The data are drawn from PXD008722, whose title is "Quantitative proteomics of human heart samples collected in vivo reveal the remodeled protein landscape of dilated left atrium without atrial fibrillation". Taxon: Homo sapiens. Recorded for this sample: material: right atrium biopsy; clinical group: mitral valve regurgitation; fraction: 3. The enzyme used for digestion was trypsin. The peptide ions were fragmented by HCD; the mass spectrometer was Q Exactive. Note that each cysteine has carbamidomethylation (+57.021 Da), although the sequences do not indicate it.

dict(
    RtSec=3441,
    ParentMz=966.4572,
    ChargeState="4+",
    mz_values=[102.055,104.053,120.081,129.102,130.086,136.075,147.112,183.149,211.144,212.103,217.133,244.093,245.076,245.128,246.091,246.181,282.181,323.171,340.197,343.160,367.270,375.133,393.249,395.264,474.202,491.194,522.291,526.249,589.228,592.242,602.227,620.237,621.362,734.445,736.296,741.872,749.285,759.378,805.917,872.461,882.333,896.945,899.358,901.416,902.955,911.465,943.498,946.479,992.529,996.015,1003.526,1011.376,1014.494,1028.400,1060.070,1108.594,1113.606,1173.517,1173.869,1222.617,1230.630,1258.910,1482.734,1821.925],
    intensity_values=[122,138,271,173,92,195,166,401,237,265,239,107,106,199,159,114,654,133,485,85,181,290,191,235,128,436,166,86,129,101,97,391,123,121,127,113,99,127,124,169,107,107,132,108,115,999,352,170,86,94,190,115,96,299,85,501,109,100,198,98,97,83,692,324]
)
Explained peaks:
102.055: Imm-E
104.053: Imm-M
120.081: Imm-F
129.102: y1-H2O
130.086: y1-NH3
136.075: Imm-Y
147.112: y1
183.149: PI-CO internal
211.144: PI internal
212.103: PN internal
217.133: PF-CO internal
244.093: NE internal
245.076: DE internal
245.128: PF internal
246.091: b2
246.181: y2
282.181: PIA internal
340.197: PNK internal
343.160: NEV internal
375.133: b3
393.249: y3
395.264: PIAI internal
474.202: b4
491.194: PFMD internal
522.291: y4
589.228: b5
620.237: PFMDE internal
621.362: y5
734.445: y6
736.296: b6
741.872: y12^2
805.917: y13^2
882.333: b7-NH3
899.358: b7
902.955: y15-NH3^2
911.465: y15^2
992.529: y8
1003.526: y17^2
1011.376: b8-NH3
1028.400: b8
1060.070: y18^2
1108.594: y19^2
1222.617: y10
1230.630: y21^2
1482.734: y12
1821.925: y15
Shortlist:
#1 MNEVDFYEPFMDEPIAIPNKPYTEEELVEFVK - 99%
PTMs: none; Elemental formula: C178H260N36O56S2; Precursor mass error: -1.3 ppm; Bonds covered: 22 of 31; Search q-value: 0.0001; Order not shown by the fragments: M1-N2, P9-M11, D12-E13, A16-I17, P18-N19, P21-Y22, T23-E24